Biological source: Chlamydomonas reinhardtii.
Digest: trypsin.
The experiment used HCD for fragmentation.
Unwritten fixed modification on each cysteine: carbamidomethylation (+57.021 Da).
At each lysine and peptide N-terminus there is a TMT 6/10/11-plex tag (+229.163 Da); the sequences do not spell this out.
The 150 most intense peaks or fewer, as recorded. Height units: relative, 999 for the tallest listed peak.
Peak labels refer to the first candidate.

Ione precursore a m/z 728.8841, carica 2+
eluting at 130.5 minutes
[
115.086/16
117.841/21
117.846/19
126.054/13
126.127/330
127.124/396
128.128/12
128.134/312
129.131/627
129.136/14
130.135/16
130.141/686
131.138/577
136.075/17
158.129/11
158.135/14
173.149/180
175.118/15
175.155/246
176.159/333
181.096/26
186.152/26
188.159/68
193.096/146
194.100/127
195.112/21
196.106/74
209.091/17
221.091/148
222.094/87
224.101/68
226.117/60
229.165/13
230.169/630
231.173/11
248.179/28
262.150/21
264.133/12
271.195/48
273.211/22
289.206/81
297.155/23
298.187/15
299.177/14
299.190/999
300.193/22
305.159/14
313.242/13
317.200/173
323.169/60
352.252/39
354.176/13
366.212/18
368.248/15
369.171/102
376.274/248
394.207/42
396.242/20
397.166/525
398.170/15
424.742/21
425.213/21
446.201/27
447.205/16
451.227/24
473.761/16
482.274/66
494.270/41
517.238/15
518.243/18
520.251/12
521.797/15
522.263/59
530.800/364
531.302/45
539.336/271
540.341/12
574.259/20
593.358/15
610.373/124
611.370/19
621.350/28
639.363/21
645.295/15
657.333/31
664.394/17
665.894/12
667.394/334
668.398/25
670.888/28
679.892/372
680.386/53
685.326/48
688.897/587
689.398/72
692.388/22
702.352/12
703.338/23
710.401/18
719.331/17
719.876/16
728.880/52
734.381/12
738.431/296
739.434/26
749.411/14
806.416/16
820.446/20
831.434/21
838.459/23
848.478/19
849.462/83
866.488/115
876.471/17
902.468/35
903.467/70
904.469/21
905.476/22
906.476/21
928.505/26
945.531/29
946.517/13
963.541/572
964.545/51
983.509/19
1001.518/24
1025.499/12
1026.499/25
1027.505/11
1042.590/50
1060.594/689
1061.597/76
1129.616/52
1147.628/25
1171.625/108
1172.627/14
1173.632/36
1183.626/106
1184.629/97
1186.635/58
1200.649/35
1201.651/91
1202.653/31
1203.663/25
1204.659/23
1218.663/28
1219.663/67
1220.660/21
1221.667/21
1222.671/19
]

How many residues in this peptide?
The peptide is 9 residues long.

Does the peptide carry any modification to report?
Modified: yes (phosphorylation on S1).

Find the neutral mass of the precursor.
By the relation M = (m/z − 1.00728) × 2, M is 1455.754 Da.

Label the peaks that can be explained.
reporter 126.127, reporter 127.124, reporter 128.128, reporter 128.134, reporter 129.131, reporter 129.136, reporter 130.135, reporter 130.141, reporter 131.138, Imm-Y 136.075, int(PP) 195.112, int(PQ) 226.117, whole tag 230.169, whole tag isotope 231.173, int(PQA) 297.155, int(PPQ) 323.169, int(PQAG) 354.176, a1 369.171, y1 376.274, int(PPQA) 394.207, b2-H3PO4 396.242, b1 397.166, b1 isotope 398.170, int(PQAGA) 425.213, int(PPQAG) 451.227, y7-NH3++ 473.761, y7++ 482.274, int(PPQAGA) 522.263, y8++ 530.800, y8++ isotope 531.302, y2 539.336, y2 isotope 540.341, y3 610.373, b4-H3PO4 621.350, y4 667.394, y4 isotope 668.398, parent-H3PO4++ 679.892, b5-H3PO4 692.388, b4 719.331, parent-H2O++ 719.876, parent++ 728.880, y5 738.431, y5 isotope 739.434, b6-H3PO4 749.411, b7-H3PO4 820.446, y6-NH3 849.462, y6 866.488, y7-NH3 946.517, y7 963.541, y7 isotope 964.545, b8-H3PO4 983.509, y8 1060.594, y8 isotope 1061.597

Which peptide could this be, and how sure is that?
S(ph)PPQAGAYK
Posterior probability: 99%

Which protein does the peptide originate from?
Parkin-co-regulated gene product (PACRG, B1B601), residues 103 to 111.

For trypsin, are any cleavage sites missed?
Zero.